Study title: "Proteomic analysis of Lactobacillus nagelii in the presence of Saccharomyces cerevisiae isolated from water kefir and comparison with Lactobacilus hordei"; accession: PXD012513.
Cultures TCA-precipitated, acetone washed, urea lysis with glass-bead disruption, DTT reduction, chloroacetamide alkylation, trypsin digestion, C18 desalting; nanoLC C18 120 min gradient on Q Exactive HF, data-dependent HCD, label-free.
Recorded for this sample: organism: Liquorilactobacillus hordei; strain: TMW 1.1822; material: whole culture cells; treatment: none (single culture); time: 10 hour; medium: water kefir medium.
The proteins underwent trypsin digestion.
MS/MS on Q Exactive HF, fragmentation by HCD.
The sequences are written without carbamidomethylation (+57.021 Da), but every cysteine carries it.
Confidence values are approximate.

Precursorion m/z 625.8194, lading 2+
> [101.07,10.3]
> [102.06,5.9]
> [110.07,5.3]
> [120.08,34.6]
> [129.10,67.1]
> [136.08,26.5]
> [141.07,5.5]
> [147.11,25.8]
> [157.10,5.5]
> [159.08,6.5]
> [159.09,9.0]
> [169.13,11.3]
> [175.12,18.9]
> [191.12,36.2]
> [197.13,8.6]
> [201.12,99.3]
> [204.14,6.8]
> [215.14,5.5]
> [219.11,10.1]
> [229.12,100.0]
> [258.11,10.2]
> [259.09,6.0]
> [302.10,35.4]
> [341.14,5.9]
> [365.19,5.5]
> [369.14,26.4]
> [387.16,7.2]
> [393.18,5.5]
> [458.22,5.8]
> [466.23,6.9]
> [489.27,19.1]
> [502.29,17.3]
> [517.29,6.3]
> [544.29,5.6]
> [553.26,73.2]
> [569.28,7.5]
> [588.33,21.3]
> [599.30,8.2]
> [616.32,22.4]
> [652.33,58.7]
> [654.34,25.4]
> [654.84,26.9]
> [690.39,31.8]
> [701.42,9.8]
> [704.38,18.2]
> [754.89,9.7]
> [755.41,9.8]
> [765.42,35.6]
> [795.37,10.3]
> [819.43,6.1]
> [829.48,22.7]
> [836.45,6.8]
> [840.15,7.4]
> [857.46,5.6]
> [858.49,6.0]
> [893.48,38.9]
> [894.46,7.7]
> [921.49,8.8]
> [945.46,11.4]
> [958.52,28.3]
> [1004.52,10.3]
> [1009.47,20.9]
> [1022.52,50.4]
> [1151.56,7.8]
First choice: VEEGALVSTM[Oxidation]AK
Estimated confidence: 99%
PTMs: oxidation on M10
Monoisotopic mass: 1249.6224 Da
Intensity explained: 56%
Bonds covered: 10 of 11
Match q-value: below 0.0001
Source protein: DNA gyrase subunit A (gyrA, A0A3S6QLM6)
Protein positions: 795-806
Protein's organism: Liquorilactobacillus hordei
Measured neutral mass: 1249.624 Da
Peaks accounted for: E immonium at 102.06, y1-H2O at 129.10, y1 at 147.11, a2 at 201.12, b2 at 229.12, internal-EGA at 258.11, internal-EE at 259.09, y3 at 365.19, y4 at 466.23, y5-CH4SO at 489.27, y5 at 553.26, y6-CH4SO at 588.33, b6 at 599.30, y6 at 652.33, y7-CH4SO at 701.42, y7 at 765.42, y8-NH3 at 819.43, y9-CH4SO at 829.48, y8 at 836.45, y9 at 893.48, y10-CH4SO at 958.52, y10 at 1022.52, y11 at 1151.56